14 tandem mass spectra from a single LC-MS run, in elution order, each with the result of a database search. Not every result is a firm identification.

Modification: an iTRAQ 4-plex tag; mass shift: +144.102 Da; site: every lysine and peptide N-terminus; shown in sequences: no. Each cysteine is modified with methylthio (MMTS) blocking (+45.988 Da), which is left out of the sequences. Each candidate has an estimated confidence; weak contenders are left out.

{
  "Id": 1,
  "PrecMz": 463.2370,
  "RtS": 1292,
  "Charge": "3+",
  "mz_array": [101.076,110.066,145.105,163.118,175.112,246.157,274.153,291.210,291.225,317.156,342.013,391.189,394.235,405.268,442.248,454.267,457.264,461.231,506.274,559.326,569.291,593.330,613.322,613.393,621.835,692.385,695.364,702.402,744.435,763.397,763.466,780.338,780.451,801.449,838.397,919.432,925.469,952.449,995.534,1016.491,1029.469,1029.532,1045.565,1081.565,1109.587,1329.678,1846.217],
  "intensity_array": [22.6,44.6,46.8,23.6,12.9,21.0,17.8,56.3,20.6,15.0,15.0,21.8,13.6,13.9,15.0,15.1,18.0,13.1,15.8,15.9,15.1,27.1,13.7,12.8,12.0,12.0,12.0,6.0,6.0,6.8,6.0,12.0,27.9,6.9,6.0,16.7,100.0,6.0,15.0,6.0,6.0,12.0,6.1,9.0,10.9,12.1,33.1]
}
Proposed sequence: none found

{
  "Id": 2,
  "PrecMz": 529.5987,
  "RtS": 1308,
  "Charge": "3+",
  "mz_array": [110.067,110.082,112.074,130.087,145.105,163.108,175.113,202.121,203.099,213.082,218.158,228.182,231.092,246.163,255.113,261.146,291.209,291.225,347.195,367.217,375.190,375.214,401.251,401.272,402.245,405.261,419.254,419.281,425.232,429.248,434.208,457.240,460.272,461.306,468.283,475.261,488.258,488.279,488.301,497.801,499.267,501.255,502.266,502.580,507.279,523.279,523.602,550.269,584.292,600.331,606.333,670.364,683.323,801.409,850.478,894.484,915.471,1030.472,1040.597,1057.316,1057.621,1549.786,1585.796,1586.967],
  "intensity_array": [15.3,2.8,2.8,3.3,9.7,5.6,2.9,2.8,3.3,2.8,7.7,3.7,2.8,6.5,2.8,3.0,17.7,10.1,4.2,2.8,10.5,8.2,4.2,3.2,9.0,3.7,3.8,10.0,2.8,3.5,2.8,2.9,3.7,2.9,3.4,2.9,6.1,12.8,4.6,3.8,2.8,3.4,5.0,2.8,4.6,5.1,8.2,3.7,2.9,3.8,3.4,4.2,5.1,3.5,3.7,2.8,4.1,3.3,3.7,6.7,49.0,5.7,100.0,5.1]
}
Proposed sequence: SMGVMVDSSSGNK
Confidence: less likely
Competing matches: none found
Explained peaks:
291.209	y1
405.261	y2
501.255	b4-H2O
523.602	parent-H2O 3+
584.292	y10 2+

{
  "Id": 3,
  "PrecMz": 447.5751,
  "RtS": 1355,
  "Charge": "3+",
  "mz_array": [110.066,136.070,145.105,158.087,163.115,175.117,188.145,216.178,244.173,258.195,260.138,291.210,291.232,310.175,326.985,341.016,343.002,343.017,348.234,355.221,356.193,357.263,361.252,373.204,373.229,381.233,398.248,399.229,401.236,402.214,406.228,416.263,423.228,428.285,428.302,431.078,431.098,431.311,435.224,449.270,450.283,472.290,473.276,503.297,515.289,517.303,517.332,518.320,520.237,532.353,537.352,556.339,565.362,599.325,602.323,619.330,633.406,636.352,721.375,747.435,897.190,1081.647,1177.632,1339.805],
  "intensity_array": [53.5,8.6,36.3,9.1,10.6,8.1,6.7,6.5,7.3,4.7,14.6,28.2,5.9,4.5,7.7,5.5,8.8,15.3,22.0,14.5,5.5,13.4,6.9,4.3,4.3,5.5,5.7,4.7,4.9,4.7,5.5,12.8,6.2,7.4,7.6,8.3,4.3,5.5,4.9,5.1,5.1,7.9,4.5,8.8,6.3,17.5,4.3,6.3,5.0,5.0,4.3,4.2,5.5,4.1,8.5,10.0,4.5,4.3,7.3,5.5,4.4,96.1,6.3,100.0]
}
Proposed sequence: DLVPGDDHGK
Confidence: about even
Competing matches: none found
Explained peaks:
260.138	b1
291.210	y1
348.234	y2
472.290	b3

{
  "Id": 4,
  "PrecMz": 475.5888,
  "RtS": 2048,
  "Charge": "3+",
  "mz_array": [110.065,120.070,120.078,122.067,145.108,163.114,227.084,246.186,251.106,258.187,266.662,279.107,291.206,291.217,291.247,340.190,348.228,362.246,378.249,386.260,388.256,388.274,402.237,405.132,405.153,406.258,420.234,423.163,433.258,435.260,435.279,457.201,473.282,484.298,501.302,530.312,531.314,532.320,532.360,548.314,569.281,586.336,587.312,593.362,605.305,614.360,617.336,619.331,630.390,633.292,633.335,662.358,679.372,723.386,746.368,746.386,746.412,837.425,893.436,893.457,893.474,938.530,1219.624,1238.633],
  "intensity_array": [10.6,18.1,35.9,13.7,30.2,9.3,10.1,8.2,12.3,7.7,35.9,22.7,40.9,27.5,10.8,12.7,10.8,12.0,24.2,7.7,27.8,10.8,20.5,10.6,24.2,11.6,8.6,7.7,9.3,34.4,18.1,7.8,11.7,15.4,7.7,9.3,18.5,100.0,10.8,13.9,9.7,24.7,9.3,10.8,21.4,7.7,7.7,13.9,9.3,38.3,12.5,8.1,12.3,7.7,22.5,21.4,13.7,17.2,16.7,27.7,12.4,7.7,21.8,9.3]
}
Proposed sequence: unassigned

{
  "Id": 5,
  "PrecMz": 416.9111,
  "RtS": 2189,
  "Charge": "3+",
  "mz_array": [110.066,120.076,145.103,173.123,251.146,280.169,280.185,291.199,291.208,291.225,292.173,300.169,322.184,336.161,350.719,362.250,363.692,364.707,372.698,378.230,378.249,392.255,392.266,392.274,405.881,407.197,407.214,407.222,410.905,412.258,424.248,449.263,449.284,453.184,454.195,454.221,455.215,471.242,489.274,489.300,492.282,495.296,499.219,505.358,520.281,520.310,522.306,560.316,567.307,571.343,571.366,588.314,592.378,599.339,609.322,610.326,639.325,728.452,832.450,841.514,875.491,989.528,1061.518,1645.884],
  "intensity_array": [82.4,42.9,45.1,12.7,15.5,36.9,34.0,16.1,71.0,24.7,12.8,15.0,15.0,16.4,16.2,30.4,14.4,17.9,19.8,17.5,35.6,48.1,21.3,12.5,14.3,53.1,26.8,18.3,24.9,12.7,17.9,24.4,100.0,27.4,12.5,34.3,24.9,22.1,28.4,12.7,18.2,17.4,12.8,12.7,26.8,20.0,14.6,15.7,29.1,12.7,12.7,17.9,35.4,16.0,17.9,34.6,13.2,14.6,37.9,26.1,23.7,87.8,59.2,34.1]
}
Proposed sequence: FDLHSITK
Confidence: more likely than not
Competing matches: none found
Explained peaks:
291.208	y1
292.173	b1
363.692	b5-H2O 2+
372.698	b5 2+
392.266	y2
407.197	b2
410.905	parent-H2O 3+
492.282	a3
520.281	b3
592.378	y4
639.325	b4-H2O

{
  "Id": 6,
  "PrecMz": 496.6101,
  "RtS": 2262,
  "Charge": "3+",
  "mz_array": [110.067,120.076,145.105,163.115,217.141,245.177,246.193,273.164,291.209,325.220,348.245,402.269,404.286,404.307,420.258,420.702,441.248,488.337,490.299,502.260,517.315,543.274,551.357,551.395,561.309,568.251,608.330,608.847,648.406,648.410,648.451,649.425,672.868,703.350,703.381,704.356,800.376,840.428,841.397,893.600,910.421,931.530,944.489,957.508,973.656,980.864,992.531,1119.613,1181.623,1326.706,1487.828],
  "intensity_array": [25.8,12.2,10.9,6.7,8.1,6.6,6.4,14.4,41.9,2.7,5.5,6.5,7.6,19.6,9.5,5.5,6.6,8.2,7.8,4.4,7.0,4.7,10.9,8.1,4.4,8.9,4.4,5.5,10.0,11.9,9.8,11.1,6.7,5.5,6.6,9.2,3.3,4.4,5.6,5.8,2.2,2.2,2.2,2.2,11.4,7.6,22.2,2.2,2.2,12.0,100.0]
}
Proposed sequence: QPAFDHPFLK
Confidence: more likely than not
Competing matches: none found
Explained peaks:
110.067	imm(H)
273.164	b1
291.209	y1
404.286	y2
420.702	b6 2+
441.248	b3
551.357	y3
608.330	y9 2+
648.410	y4
703.350	b5

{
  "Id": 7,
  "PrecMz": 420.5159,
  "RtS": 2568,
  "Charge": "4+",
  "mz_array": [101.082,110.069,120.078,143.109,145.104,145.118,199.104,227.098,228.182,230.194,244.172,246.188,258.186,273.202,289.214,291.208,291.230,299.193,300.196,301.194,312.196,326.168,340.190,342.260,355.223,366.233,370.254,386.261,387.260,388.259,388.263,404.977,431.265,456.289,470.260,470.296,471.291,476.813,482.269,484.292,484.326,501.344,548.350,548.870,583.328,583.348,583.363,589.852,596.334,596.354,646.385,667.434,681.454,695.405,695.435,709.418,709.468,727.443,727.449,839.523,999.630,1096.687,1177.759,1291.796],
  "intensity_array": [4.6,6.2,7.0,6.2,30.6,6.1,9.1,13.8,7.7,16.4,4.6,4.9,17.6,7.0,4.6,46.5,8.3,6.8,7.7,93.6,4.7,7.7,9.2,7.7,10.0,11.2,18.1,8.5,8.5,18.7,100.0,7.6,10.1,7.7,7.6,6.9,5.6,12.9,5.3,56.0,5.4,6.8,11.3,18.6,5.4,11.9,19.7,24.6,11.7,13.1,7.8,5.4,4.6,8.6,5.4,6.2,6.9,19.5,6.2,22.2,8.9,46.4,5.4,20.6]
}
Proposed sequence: IPEVPKPELPK
Confidence: more likely than not
Competing matches: none found
Explained peaks:
230.194	a1
273.202	y1-H2O
291.208	y1
326.168	internal PEV
355.223	y5-H2O 2+
366.233	y7 3+
370.254	y2-H2O
388.263	y2
456.289	a3
476.813	b6 2+
484.292	b3
484.326	y3-NH3
501.344	y3
583.363	b4
589.852	b8 2+
646.385	b9 2+
709.418	y5-H2O
727.449	y5
999.630	y6
1096.687	y7
1177.759	y8-H2O
1291.796	b9

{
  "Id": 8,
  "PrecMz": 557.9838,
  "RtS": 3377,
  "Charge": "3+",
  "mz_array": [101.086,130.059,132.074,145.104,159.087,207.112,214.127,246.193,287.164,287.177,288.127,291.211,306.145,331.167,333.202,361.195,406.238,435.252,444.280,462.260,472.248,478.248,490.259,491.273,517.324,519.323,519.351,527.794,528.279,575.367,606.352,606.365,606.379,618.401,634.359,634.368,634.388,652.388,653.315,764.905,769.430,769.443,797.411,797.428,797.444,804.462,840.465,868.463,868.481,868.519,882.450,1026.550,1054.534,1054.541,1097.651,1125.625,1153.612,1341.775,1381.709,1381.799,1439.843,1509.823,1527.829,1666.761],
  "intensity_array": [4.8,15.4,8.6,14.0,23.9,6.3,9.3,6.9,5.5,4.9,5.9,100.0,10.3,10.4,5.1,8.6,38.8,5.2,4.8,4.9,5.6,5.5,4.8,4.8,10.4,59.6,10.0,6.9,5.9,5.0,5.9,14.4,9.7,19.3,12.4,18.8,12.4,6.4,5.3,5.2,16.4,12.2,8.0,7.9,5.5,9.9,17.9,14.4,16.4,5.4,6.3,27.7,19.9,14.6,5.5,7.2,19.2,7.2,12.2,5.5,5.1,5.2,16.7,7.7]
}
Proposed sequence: unidentified

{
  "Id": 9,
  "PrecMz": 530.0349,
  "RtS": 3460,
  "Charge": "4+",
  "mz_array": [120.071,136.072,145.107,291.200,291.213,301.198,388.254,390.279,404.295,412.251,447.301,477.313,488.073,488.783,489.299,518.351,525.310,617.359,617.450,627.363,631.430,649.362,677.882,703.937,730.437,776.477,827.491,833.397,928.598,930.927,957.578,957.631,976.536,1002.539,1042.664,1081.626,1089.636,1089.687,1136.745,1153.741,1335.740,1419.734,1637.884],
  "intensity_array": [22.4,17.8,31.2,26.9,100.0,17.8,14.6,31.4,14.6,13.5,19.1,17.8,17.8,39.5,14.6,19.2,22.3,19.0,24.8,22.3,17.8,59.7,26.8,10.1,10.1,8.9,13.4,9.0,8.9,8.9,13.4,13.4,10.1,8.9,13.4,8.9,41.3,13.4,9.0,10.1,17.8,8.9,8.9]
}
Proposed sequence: no reliable match

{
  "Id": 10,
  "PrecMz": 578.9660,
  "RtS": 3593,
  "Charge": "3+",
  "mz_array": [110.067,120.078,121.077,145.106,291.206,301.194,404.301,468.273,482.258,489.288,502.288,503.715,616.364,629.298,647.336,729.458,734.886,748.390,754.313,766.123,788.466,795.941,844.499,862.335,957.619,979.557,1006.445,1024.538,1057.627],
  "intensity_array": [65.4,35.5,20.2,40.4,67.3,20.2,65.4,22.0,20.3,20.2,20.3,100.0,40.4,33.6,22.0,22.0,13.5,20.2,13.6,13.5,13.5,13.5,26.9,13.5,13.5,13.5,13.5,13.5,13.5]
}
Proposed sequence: SYPHCLDLPDLK
Confidence: about even
Competing matches: none found
Explained peaks:
404.301	y2
503.715	b7 2+
729.458	y5
844.499	y6

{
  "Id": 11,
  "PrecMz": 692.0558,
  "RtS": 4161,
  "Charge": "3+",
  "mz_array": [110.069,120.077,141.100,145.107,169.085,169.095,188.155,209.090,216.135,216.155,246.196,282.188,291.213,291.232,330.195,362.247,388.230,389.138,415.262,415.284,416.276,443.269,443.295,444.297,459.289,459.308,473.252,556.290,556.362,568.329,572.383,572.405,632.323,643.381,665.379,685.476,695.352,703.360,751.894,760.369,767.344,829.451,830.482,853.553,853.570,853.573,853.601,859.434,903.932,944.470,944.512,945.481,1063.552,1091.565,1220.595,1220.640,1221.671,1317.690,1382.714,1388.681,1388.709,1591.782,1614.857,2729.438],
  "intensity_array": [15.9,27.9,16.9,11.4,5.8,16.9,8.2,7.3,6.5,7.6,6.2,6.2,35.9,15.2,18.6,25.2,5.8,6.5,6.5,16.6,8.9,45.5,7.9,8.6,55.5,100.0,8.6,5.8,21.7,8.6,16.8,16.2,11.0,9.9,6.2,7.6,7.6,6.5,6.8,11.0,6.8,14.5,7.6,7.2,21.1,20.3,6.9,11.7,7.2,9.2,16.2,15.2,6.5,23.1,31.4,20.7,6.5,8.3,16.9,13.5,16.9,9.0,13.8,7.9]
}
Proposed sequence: unknown

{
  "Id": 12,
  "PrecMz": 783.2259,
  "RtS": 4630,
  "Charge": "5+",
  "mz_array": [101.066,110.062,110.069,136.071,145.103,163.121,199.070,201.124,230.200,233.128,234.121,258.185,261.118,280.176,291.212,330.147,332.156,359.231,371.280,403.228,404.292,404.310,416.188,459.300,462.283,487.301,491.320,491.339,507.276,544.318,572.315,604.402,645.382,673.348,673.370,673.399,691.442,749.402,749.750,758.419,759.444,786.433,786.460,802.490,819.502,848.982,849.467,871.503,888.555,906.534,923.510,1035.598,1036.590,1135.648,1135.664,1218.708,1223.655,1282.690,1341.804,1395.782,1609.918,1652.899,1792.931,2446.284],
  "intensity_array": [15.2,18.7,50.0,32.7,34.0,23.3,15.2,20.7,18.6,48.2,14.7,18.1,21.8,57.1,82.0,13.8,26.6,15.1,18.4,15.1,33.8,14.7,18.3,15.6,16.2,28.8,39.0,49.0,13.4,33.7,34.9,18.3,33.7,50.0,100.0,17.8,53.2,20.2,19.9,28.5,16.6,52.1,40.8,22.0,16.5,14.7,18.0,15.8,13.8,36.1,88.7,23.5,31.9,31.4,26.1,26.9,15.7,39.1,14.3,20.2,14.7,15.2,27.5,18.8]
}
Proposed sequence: none found

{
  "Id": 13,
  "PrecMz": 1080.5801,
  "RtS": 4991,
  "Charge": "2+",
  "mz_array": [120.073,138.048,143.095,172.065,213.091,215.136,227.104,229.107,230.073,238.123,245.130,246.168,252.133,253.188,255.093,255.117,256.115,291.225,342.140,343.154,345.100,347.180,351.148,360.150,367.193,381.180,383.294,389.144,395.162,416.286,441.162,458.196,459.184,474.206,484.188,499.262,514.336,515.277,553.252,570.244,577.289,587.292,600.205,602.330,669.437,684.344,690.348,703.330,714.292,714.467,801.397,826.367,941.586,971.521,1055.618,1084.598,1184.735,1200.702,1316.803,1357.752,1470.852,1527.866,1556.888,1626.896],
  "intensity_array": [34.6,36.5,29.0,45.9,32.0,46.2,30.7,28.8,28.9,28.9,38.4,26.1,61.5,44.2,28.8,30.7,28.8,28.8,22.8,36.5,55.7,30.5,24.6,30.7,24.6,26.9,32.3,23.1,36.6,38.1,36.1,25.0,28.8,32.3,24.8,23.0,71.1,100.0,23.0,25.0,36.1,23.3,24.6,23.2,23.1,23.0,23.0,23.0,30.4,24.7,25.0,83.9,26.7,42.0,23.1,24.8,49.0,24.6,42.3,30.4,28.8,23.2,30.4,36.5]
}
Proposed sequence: unidentified

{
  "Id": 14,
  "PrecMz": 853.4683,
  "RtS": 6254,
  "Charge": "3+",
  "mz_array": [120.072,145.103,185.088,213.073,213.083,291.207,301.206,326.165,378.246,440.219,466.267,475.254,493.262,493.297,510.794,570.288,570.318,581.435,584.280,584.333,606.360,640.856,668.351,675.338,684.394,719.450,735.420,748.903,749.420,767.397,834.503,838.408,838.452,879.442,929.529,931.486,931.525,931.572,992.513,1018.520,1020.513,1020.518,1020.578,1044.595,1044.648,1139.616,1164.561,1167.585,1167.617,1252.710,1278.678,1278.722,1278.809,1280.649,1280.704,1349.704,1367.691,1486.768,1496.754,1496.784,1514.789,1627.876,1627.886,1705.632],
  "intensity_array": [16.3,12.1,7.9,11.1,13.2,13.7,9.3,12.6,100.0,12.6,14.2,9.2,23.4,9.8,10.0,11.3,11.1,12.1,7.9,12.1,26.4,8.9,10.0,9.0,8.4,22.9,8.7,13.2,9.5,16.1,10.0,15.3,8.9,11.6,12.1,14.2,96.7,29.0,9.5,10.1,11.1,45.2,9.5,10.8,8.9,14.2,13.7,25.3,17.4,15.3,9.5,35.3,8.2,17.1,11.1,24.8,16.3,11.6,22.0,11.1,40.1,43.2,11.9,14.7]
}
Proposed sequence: LRKCFAGLWSLDDSEIVK
Confidence: less likely
Competing matches: none found
Explained peaks:
475.254	y7 2+
668.351	y10 2+
719.450	y5
748.903	b10 2+
931.486	y7-H2O
1496.784	b10

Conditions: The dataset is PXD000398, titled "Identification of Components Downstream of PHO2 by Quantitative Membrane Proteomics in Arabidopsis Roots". Organism(s): Arabidopsis thaliana. The study searched for proteins downstream of the ubiquitin-conjugating enzyme PHO2 in Arabidopsis roots. It used iTRAQ-labelled quantitative membrane proteomics, comparing wild type and the pho2 mutant under two phosphate growth conditions, with SCX-fractionated replicate sets. Experimental condition: material: root; fraction: SCX fraction 48. Protease for the digest: trypsin. Instrument of acquisition: TripleTOF 5600.